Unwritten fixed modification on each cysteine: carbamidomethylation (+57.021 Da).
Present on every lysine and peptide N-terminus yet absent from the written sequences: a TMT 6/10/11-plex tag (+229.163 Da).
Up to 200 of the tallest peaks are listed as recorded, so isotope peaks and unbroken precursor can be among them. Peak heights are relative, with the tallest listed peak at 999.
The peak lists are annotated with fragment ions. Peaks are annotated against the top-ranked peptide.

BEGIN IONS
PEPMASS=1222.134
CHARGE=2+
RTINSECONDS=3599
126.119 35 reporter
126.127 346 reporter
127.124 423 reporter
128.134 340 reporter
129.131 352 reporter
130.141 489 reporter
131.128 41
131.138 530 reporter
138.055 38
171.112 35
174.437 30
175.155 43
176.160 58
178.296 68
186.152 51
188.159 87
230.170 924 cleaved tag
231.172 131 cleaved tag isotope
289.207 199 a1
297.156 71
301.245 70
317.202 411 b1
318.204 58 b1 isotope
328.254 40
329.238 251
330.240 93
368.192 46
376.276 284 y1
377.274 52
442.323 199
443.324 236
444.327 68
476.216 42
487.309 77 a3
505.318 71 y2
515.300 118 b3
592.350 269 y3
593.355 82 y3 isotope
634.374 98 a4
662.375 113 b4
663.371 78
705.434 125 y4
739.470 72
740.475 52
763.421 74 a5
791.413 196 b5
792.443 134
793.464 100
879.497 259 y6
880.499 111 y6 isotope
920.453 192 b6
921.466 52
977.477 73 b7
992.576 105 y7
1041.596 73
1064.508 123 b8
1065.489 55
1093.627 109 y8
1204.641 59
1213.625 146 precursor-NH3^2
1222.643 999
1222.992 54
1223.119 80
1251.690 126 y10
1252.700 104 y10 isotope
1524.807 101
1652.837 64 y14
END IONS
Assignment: SPTFEEGSQGTTISSLSEK (0.99)
Molecular formula: C99[13C]8H173N23[15N]2O39
Protein: Serine-protein kinase ATM (Atm, Q62388)
Protein positions: 1980-1998
Species: Mus musculus

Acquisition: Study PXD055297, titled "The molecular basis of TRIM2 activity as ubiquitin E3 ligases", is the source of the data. Species listed for the study: Homo sapiens and Mus musculus. Conditions of this sample: method: TMT isobaric labelling, high pH reversed-phase fractionation, nanoLC-MS/MS DDA; fraction: fraction 10. Digestion enzyme: trypsin. Fragmentation type: HCD.